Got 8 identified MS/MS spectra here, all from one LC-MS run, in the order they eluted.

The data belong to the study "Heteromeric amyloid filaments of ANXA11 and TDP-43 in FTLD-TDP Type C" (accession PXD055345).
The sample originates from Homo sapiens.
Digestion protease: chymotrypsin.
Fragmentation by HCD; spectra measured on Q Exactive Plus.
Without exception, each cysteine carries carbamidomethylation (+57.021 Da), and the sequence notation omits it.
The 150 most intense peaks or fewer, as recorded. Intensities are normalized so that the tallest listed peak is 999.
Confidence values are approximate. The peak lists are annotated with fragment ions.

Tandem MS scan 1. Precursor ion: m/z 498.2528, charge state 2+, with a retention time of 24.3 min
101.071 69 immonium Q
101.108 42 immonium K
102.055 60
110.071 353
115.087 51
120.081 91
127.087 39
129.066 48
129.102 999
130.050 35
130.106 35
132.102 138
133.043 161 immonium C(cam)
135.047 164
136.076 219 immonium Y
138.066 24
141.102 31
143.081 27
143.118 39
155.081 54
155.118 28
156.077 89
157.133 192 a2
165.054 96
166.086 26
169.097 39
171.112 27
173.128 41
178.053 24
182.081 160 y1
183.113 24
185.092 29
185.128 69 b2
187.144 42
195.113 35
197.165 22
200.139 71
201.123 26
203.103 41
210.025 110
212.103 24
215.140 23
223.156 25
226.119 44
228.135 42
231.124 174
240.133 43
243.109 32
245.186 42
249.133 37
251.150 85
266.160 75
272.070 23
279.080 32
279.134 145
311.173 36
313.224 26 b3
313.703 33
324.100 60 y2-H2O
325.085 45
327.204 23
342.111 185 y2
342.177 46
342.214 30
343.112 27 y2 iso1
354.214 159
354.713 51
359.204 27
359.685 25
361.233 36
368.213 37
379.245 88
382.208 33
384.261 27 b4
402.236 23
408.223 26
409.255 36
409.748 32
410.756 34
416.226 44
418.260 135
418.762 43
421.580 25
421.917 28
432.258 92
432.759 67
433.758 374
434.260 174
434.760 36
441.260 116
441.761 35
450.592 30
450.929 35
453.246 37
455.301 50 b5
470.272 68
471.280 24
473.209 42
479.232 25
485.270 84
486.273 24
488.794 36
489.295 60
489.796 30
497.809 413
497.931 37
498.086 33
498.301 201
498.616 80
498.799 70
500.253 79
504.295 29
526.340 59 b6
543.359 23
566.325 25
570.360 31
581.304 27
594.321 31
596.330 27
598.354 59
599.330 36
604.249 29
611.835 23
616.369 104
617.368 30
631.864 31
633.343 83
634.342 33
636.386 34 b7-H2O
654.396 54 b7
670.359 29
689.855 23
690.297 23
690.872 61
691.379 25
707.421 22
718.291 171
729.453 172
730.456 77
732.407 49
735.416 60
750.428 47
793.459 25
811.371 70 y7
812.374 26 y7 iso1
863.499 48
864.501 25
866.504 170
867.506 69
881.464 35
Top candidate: AIKAAAQCY
P(correct): 0.90
Alternative assignments: none
Share of listed intensity explained: 15% | Backbone bonds with an ion: 7 of 8 | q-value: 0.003 | Protein match: Coatomer subunit beta (COPB1, P53618) | Organism: Homo sapiens | Measured neutral mass: 994.491 Da

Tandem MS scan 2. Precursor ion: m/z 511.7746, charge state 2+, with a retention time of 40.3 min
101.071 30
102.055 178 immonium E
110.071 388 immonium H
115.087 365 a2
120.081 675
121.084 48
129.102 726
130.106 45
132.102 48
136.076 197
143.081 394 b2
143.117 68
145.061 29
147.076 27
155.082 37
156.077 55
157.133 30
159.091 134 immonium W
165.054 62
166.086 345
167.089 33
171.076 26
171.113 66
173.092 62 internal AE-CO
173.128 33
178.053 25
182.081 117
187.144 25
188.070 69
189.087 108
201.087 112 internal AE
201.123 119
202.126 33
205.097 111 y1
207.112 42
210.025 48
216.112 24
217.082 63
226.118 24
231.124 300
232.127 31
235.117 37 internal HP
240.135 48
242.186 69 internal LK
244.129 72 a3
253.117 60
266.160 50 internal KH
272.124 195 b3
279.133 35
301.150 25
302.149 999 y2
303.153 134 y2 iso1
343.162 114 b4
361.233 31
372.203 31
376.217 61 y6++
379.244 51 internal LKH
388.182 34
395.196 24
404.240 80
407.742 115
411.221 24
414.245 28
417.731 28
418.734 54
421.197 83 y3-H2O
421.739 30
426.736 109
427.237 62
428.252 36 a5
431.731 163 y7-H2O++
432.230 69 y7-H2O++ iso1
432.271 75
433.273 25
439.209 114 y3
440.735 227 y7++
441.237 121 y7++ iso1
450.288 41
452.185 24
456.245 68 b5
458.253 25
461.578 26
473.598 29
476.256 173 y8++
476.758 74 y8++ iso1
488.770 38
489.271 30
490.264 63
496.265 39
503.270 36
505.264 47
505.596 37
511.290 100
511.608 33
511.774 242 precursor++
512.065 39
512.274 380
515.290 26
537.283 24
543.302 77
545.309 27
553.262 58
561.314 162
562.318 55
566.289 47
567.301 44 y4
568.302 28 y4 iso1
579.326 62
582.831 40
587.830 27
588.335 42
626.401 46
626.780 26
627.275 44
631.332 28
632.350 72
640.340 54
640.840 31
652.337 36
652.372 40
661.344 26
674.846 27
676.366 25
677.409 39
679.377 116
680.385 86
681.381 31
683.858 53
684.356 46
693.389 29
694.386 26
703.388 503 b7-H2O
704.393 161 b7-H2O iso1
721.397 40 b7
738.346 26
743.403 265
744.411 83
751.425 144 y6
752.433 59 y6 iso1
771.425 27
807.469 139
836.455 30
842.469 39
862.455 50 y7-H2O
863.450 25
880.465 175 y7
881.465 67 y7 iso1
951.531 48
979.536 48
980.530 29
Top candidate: AAEALKHPW
P(correct): 0.99
Alternative assignments: none
Share of listed intensity explained: 44% | Backbone bonds with an ion: 8 of 8 | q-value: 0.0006 | Protein match: Calcium/calmodulin-dependent protein kinase type II subunit alpha (CAMK2A, Q9UQM7) | Organism: Homo sapiens | Measured neutral mass: 1021.535 Da

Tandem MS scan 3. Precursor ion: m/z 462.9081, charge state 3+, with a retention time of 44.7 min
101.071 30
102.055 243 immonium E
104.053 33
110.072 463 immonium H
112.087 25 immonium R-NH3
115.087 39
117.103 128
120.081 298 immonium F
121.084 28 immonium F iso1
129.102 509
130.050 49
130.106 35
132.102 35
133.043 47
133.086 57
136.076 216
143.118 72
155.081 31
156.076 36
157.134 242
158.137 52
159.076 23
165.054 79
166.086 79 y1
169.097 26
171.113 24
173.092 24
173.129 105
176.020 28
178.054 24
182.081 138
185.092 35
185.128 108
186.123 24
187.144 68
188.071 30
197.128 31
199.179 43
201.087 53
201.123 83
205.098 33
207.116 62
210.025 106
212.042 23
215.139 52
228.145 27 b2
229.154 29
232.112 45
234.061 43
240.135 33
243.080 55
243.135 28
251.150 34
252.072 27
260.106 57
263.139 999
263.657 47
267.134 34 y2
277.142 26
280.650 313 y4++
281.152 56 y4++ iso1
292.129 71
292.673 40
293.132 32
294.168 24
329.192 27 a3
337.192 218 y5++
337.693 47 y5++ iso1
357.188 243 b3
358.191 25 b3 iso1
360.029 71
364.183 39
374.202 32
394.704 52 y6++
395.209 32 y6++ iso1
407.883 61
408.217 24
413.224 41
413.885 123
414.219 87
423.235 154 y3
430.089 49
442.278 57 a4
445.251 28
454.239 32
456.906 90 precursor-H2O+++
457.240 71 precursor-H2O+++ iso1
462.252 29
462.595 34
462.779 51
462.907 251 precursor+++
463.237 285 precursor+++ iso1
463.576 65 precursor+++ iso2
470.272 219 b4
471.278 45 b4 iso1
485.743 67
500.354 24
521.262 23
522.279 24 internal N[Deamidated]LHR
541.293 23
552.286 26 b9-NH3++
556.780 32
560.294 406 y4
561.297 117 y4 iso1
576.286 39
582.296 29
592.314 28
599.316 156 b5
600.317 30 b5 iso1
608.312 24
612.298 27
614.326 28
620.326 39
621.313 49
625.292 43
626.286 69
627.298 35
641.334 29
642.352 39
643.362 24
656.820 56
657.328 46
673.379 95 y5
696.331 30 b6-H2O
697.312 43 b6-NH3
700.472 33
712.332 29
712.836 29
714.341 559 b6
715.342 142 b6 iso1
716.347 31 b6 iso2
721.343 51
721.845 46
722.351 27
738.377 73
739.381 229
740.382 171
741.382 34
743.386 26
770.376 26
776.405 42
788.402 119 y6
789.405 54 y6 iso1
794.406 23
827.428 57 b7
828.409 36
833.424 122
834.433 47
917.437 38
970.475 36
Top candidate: RAEIEN[Deamidated]LHRTF
P(correct): 0.99
Alternative assignments: none
Share of listed intensity explained: 43% | Backbone bonds with an ion: 9 of 10 | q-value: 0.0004 | Protein match: Myelin-oligodendrocyte glycoprotein (MOG, Q16653) | Organism: Homo sapiens | Measured neutral mass: 1385.702 Da

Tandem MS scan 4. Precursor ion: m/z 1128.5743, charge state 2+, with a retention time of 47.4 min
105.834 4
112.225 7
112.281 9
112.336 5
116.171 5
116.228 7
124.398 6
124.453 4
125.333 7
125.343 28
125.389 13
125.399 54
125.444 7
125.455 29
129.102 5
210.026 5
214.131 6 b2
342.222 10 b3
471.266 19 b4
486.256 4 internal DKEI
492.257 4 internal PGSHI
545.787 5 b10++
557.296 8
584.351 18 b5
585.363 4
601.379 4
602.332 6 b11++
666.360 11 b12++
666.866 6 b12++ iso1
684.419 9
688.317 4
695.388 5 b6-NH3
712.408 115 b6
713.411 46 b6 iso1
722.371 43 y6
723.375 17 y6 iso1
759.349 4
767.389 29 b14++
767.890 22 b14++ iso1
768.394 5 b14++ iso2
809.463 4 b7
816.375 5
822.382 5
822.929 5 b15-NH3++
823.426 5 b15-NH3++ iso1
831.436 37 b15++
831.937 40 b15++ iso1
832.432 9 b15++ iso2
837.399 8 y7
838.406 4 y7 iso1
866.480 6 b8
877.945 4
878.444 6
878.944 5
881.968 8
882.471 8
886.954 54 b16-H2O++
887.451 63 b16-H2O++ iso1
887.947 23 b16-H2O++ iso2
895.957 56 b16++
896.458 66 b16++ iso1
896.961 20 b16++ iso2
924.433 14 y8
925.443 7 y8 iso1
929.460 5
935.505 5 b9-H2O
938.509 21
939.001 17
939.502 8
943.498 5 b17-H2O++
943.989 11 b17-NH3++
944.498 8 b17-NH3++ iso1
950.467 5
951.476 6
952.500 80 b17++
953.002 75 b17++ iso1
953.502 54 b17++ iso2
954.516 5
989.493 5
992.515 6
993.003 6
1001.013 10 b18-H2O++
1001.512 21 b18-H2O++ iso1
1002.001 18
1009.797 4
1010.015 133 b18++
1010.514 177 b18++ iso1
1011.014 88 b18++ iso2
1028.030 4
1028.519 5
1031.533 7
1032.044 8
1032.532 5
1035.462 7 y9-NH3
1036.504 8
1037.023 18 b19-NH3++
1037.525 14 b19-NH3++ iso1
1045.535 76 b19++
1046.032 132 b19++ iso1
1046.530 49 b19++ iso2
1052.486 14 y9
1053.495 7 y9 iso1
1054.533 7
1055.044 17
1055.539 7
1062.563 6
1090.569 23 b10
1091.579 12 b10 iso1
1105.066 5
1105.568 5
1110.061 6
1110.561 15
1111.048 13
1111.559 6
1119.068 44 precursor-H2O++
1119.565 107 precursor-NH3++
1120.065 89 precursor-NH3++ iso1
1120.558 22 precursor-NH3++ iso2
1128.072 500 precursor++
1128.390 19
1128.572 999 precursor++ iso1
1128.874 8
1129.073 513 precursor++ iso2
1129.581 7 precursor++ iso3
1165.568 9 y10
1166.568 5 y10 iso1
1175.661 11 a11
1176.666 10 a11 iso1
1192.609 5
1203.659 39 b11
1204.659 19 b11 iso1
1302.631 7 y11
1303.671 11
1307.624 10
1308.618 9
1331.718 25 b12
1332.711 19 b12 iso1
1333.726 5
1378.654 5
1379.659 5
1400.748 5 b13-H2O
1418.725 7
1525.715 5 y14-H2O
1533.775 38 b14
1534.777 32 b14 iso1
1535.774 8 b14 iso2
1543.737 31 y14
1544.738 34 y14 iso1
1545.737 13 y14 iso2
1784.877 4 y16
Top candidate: RGKELQPGSHIQSDKEIDAF as its M+1 isotope
P(correct): 0.99
Alternative assignments: none
Share of listed intensity explained: 88% | Backbone bonds with an ion: 18 of 19 | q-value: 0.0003 | Protein match: Choline dehydrogenase, mitochondrial (CHDH, Q8NE62) | Organism: Homo sapiens | Measured neutral mass: 2255.134 Da (M+1 peak)

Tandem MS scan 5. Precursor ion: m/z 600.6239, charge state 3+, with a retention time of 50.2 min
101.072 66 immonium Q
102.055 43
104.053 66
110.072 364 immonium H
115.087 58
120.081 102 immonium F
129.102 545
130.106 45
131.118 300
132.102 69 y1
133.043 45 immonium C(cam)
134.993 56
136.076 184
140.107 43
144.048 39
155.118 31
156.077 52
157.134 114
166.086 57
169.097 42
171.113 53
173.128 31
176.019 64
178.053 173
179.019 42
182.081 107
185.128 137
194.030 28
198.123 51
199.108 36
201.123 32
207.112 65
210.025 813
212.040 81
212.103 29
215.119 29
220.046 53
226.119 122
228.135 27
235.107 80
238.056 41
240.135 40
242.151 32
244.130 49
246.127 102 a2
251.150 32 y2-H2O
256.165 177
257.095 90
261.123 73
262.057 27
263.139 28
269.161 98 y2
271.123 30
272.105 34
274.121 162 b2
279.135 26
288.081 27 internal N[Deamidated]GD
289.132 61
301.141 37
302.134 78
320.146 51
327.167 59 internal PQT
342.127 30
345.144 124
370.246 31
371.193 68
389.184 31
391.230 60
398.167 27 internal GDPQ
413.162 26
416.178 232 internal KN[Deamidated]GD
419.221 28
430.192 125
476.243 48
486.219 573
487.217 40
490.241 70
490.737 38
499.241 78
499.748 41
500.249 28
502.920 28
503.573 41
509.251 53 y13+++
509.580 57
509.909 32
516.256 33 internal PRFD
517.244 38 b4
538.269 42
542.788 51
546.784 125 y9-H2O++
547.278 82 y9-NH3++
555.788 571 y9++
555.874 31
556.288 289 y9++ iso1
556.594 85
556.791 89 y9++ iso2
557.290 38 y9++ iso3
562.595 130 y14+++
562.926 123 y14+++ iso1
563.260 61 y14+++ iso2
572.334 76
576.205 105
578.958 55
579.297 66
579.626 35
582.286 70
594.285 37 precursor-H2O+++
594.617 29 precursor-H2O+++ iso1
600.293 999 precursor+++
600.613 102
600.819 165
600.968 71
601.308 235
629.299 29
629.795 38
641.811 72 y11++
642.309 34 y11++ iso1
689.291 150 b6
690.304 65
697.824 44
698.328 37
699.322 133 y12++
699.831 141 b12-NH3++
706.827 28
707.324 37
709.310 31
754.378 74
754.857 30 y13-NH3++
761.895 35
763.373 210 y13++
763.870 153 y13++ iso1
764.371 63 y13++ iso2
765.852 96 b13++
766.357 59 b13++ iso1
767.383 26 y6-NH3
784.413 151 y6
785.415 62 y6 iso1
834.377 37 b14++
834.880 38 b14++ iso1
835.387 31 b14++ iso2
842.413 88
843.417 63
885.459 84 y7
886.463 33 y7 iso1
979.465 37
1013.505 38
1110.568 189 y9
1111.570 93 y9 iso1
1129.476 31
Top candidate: LCKN[Deamidated]GDPQTPRFDHL as its M+1 isotope
P(correct): 0.90
Alternative assignments: none
Share of listed intensity explained: 43% | Backbone bonds with an ion: 9 of 14 | Protein match: D-glutamate cyclase, mitochondrial (DGLUCY, Q7Z3D6) | Organism: Homo sapiens | Measured neutral mass: 1798.850 Da (M+1 peak)

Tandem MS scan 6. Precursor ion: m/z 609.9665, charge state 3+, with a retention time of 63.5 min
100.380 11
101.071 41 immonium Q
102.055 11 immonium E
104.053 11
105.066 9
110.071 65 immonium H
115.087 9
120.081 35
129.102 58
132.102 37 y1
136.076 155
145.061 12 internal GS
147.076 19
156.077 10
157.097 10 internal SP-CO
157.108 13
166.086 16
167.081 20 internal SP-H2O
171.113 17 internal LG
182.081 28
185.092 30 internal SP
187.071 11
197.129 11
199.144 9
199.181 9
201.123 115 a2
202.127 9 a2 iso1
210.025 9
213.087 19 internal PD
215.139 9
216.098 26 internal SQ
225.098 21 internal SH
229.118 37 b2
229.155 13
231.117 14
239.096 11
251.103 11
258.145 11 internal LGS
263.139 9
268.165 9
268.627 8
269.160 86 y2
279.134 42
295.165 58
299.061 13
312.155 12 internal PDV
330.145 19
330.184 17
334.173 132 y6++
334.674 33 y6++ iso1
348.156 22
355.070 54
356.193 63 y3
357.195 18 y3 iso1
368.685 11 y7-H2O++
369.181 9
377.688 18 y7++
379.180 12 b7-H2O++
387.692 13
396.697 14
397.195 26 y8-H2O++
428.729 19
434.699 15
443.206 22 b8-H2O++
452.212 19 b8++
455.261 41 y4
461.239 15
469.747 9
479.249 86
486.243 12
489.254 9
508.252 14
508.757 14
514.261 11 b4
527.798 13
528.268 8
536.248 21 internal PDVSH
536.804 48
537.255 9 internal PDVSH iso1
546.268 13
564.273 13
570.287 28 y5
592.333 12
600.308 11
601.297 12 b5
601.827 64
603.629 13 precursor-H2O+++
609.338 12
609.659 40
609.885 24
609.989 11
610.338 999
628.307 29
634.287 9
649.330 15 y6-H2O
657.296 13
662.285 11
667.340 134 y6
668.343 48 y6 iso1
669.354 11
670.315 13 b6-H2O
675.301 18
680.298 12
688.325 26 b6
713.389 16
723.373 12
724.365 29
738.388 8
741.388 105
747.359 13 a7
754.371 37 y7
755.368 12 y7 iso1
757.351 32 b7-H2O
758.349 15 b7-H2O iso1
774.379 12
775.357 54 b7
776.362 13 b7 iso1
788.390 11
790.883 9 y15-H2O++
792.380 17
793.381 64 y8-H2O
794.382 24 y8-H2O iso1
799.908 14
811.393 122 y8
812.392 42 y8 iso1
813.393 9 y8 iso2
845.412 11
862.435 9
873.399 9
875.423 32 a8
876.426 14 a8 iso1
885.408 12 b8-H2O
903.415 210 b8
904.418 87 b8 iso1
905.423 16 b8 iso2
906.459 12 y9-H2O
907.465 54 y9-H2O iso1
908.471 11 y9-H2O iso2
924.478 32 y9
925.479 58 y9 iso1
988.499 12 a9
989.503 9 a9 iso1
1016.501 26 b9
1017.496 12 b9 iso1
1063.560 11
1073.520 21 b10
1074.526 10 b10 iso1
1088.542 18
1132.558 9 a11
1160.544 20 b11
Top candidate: DLERSSSQLGSPDVSHL as its M+1 isotope
P(correct): 0.99
Alternative assignments: none
Share of listed intensity explained: 48% | Backbone bonds with an ion: 14 of 16 | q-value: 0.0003 | Protein match: Protein TANC2 (TANC2, Q9HCD6) | Organism: Homo sapiens | Measured neutral mass: 1826.878 Da (M+1 peak)

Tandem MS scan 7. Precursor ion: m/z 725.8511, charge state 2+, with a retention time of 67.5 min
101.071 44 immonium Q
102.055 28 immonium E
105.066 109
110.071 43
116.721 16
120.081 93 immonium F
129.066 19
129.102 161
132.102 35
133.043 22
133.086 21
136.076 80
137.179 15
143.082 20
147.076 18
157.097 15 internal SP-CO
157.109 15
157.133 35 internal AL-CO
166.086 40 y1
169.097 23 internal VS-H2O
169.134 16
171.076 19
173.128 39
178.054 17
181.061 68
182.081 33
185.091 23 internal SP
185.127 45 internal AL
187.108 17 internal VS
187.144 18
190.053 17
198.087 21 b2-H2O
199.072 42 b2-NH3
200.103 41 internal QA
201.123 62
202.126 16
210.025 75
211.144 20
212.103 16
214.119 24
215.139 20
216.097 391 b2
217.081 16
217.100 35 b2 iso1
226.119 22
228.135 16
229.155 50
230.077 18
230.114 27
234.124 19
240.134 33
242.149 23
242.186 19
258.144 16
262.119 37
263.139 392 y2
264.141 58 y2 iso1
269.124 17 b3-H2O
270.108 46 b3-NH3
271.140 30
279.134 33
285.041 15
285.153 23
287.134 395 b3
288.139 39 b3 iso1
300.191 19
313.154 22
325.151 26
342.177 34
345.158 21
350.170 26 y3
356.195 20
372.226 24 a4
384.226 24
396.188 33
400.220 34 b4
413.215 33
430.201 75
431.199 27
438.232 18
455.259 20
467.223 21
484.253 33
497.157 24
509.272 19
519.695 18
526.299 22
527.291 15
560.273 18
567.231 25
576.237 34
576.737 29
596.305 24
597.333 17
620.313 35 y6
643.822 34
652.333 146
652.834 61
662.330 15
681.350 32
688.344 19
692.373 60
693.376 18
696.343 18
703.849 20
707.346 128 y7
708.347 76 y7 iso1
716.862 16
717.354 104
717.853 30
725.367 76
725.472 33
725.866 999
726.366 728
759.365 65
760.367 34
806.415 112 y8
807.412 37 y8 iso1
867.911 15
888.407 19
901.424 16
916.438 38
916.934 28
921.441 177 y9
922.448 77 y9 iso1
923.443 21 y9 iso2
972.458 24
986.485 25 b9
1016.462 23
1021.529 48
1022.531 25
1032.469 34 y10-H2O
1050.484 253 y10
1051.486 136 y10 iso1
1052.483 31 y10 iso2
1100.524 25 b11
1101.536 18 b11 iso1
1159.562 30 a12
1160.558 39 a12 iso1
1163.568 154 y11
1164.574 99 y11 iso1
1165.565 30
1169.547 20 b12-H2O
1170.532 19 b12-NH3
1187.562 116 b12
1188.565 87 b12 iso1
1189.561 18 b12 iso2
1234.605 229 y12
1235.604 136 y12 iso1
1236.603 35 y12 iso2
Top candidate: SQALEDVSRGGSPF as its M+1 isotope
P(correct): 0.99
Alternative assignments: none
Share of listed intensity explained: 46% | Backbone bonds with an ion: 11 of 13 | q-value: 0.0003 | Protein match: Nuclear receptor coactivator 5 (NCOA5, Q9HCD5) | Organism: Homo sapiens | Measured neutral mass: 1449.688 Da (M+1 peak)

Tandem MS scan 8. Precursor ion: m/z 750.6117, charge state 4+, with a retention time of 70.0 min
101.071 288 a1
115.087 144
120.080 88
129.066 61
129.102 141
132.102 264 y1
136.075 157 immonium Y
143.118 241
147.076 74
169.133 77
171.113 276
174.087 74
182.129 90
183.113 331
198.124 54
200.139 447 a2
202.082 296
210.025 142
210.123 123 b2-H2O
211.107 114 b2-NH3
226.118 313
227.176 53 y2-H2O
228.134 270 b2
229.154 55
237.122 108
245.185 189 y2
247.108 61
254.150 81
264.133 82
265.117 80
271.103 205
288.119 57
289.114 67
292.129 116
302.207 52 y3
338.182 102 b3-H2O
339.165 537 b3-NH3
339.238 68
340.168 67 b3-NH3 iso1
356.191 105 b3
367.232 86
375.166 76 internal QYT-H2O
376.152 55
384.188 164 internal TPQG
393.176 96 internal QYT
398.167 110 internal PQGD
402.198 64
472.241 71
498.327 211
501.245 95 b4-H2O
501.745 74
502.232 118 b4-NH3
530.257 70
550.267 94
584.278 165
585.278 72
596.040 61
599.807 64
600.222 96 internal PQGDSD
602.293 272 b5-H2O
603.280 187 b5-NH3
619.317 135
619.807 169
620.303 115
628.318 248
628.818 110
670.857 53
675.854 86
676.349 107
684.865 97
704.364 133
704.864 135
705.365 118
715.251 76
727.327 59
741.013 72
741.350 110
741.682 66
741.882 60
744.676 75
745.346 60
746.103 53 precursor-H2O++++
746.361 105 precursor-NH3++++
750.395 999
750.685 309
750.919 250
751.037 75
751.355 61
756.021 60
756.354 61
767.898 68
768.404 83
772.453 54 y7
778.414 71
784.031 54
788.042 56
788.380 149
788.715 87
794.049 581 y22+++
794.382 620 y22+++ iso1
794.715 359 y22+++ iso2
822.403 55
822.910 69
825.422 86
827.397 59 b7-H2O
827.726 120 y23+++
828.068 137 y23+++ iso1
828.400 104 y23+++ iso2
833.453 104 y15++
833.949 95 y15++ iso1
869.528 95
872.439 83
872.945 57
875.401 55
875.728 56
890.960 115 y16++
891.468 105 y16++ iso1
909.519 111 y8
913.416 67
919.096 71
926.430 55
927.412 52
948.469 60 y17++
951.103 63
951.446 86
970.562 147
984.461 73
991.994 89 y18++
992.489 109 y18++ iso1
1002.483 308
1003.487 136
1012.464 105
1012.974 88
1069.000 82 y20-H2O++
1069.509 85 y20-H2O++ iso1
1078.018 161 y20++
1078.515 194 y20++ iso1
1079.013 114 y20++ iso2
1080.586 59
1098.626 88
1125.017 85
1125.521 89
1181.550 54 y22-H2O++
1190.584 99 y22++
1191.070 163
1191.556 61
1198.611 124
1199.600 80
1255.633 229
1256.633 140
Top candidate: QVQYTPQGDSDN[Deamidated]GKENQTVHKNLDGLL
P(correct): 0.85
Alternative assignments: none
Share of listed intensity explained: 40% | Backbone bonds with an ion: 14 of 26 | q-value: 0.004 | Protein match: Glutaminase kidney isoform, mitochondrial (GLS, O94925) | Organism: Homo sapiens | Measured neutral mass: 2998.418 Da